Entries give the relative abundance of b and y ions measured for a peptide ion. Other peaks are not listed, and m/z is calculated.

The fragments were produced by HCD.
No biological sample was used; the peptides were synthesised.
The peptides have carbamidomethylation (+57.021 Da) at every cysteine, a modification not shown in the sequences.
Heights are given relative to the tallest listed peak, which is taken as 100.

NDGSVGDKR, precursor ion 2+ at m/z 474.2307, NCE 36
175.119 42 y1
230.077 30 b2
287.099 7 b3
287.669 8 y5^2
303.214 100 y2
331.185 4 y6^2
359.696 11 y7^2
374.131 2 b4
417.209 7 y8^2
475.262 44 y4
574.331 25 y5
661.363 20 y6
718.384 55 y7
833.411 15 y8

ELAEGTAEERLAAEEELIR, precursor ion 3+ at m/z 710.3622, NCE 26
175.119 2 y1
243.134 20 b2
288.203 1 y2
314.171 6 b3
401.287 2 y3
430.230 2 y7^2
443.214 3 b4
530.330 3 y4
600.341 4 y10^2
659.372 5 y5
664.862 10 y11^2
729.383 15 y12^2
764.902 31 y13^2
788.415 6 y6
815.426 20 y14^2
843.936 100 y15^2
859.452 11 y7
908.458 46 y16^2
930.489 4 y8
943.976 79 y17^2
1000.518 2 y18^2

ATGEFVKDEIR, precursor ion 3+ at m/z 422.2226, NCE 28
173.092 15 b2
175.119 7 y1
288.203 22 y2
330.687 7 y5^2
380.222 6 y6^2
417.246 8 y3
453.756 28 y7^2
518.277 10 y8^2
532.273 23 y4
546.788 100 y9^2
597.312 61 y10^2
660.367 38 y5
759.436 18 y6
906.504 9 y7

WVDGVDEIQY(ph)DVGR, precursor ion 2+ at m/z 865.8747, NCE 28
175.119 9 y1
232.140 19 y2
286.155 26 b2
331.209 22 y3
401.182 11 b3
446.236 10 y4
458.203 24 b4
557.272 8 b5
672.299 2 b6
689.265 20 y5
723.301 3 y12^2
817.324 32 y6
930.408 44 y7
1042.484 3 b9
1059.451 22 y8
1174.478 100 y9
1273.546 12 y10
1330.568 36 y11
1445.594 94 y12
1544.663 9 y13

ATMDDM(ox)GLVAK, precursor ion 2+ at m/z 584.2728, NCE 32
147.113 23 y1
173.092 52 b2
218.150 42 y2
317.218 28 y3
375.197 1 y7^2
419.159 3 b4
430.302 4 y4
432.710 2 y8^2
487.324 19 y5
498.230 21 y9^2
548.754 6 y10^2
634.359 19 y6
749.386 36 y7
851.327 2 b8
864.413 100 y8
995.454 56 y9
1096.501 3 y10

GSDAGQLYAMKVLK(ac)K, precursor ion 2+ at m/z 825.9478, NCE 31
147.113 21 y1
260.088 36 b3
317.218 53 y2
331.125 22 b4
388.146 15 b5
430.302 31 y3
516.205 15 b6
529.371 24 y4
629.289 16 b7
632.378 6 y10^2
657.466 29 y5
660.889 27 y11^2
696.408 32 y12^2
753.921 12 y13^2
788.506 39 y6
859.543 64 y7
863.389 7 b9
1022.607 100 y8
1122.525 5 b11
1135.691 61 y9
1221.593 20 b12
1263.749 4 y10
1320.771 25 y11
1334.677 15 b13

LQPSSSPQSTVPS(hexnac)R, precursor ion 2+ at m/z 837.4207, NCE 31
175.119 2 y1
242.150 52 b2
426.235 1 b4
513.267 2 b5
537.775 4 y8^2
562.283 30 y3
600.299 5 b6
661.352 6 y4
716.849 100 y12^2
762.399 4 y5
849.431 7 y6
977.490 2 y7
1074.543 43 y8
1112.558 2 b11
1161.575 11 y9
1248.607 10 y10
1335.639 5 y11
1432.691 73 y12

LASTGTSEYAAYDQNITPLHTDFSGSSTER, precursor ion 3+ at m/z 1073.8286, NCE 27
175.119 19 y1
185.128 55 b2
272.160 23 b3
612.268 23 y11^2
717.336 61 y13^2
723.327 13 y7
747.352 10 b8
767.860 48 y14^2
824.402 23 y15^2
870.395 32 y8
881.424 19 y16^2
910.415 19 b9
945.453 29 y17^2
981.452 19 b10
1002.966 32 y18^2
1084.498 65 y19^2
1086.470 35 y10
1120.017 100 y20^2
1155.535 97 y21^2
1223.529 23 y11
1237.067 58 y22^2
1301.588 39 y23^2
1336.613 19 y12
1345.104 45 y24^2
1433.666 55 y13
1534.713 19 y14

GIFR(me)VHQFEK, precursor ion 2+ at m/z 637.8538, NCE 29
147.113 33 y1
276.155 33 y2
423.224 37 y3
426.746 85 b7^2
488.298 7 b4
500.280 67 b8^2
551.282 33 y4
564.801 100 b9^2
587.366 10 b5
688.341 8 y5
724.425 89 b6
852.484 54 b7
1128.595 39 b9

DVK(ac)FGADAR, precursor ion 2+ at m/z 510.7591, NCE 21
175.119 2 y1
215.103 16 b2
246.156 7 y2
361.183 4 y3
385.208 69 b3
403.711 100 y7^2
432.220 4 y4
453.246 4 y8^2
489.242 55 y5
532.277 9 b4
589.298 2 b5
636.310 97 y6
660.335 2 b6
775.362 1 b7
806.416 42 y7